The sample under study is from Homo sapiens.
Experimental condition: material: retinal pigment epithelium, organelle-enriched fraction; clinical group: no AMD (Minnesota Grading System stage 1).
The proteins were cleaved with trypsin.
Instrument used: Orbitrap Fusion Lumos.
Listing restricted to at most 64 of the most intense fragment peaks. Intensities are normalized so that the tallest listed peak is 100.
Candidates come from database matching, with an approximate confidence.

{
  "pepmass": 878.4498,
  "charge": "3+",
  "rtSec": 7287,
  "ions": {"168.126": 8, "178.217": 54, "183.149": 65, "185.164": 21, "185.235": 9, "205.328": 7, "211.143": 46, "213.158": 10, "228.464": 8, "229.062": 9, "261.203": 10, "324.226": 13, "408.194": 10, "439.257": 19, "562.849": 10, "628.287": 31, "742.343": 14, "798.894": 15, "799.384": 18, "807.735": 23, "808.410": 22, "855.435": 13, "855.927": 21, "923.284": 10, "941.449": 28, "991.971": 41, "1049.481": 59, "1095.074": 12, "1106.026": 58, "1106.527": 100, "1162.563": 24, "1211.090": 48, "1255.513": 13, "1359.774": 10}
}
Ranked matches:
#1 LVPLLDTGDIIIDGGNSEYRDTTR, 0.90
Modified residues: none | Formula: C113H185N31O41 | Intensity explained: 73% | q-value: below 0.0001 | Protein: 6-phosphogluconate dehydrogenase, decarboxylating (PGD, P52209) | Protein positions: 88-111 | Precursor neutral mass: 2632.328 Da | Residues the ladder does not order: L1-V2, G8-D9, I12-D13, G14-R24
What each peak is:
183.149 → internal PL-CO
185.164 → a2
211.143 → internal PL
213.158 → b2
324.226 → internal PLL
439.257 → internal PLLD
628.287 → y11^2+
742.343 → y13^2+
798.894 → y14^2+
807.735 → y22^3+
855.435 → y15^2+
941.449 → y17^2+
991.971 → y18^2+
1049.481 → y19^2+
1106.026 → y20^2+
1106.527 → y20^2+ isotope
1162.563 → y21^2+
1211.090 → y22^2+